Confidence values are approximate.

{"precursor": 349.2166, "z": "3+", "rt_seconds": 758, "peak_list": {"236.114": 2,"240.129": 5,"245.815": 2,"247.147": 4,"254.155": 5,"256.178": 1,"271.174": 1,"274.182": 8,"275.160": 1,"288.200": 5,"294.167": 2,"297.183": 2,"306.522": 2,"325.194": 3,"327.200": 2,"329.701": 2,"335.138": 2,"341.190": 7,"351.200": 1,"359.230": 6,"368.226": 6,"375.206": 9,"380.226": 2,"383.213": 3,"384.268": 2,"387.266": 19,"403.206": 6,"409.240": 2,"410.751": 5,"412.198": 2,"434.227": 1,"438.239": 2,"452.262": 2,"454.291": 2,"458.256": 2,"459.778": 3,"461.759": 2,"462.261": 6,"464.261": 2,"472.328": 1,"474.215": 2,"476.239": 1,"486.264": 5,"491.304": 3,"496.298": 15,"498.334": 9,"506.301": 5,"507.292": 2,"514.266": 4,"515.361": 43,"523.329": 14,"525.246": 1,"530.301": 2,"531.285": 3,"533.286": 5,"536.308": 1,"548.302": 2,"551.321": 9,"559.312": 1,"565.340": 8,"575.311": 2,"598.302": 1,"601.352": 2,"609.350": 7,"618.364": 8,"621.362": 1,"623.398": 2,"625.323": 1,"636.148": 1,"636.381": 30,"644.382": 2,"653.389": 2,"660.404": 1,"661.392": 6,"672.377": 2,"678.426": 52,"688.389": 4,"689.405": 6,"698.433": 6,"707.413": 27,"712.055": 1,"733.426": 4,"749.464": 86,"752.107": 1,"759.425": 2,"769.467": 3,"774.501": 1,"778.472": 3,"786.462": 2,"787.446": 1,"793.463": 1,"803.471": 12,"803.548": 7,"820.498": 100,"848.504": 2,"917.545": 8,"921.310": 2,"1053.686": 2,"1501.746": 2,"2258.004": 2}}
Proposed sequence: KPAAYKVRL
Est. probability: 99%
Modified residues: none; Molecular formula: C49H84N14O11; Monoisotopic mass: 1044.6444 Da; Mass error: -15.7 ppm; Explained intensity: 57%; Backbone bonds with an ion: 7 of 8; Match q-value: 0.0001; Source protein: Protein capicua homolog (CIC, Q96RK0); Protein's organism: Homo sapiens; Measured neutral mass: 1044.628 Da
Assigned peaks: 820.498 [y7] | 749.464 [y6] | 678.426 [y5] | 515.361 [y4] | 387.266 [y3] | 523.329 [precursor++] | 803.471 [y7-NH3] | 498.334 [y4-NH3] | 917.545 [y8] | 661.392 [y5-NH3] | 368.226 [b4] | 462.261 [int(AYKV)] | 288.200 [y2] | 410.751 [y7++] | 240.129 [int(PAA)] | 514.266 [b5-NH3] | 531.285 [b5] | 384.268 [int(KVR)] | 297.183 [b3] | 306.522 [y8+++] | 271.174 [y2-NH3] | 256.178 [int(VR)] | 351.200 [b4-NH3]

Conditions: Derived from Homo sapiens. Protease digestion: not performed. Source instrument: Bruker Daltonics timsTOF series.